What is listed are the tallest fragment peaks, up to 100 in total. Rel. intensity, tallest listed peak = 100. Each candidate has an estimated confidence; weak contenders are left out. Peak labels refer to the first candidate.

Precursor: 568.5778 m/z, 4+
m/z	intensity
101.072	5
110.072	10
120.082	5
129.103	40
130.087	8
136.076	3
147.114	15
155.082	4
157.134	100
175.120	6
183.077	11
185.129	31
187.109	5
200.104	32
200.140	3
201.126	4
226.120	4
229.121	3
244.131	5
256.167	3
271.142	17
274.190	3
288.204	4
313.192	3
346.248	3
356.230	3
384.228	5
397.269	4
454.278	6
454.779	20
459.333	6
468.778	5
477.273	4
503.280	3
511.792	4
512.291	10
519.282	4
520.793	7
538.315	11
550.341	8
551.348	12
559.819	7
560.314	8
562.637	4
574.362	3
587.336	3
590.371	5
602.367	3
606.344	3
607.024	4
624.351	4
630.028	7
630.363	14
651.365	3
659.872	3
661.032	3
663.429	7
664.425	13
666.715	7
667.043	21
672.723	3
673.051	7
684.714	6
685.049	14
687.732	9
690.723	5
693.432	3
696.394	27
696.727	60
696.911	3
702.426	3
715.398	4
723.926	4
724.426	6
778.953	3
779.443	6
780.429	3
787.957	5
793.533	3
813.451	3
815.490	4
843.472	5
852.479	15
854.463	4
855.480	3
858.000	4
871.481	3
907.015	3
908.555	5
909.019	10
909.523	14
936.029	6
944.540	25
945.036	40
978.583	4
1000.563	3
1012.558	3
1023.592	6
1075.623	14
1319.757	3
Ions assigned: nothing assigned
Potential peptides: none found

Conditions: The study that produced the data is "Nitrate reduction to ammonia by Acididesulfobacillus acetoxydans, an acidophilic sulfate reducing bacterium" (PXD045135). Biological source: Acididesulfobacillus acetoxydans. Recorded for this sample: strain: DSM 29876; material: cells; medium: anoxic basal medium with glycerol and yeast extract; time: mid-exponential phase; treatment: sulfate as electron acceptor (20 mM sulfate). Enzyme used for proteolysis: trypsin. Recorded with HCD fragmentation (instrument: Orbitrap Exploris 480).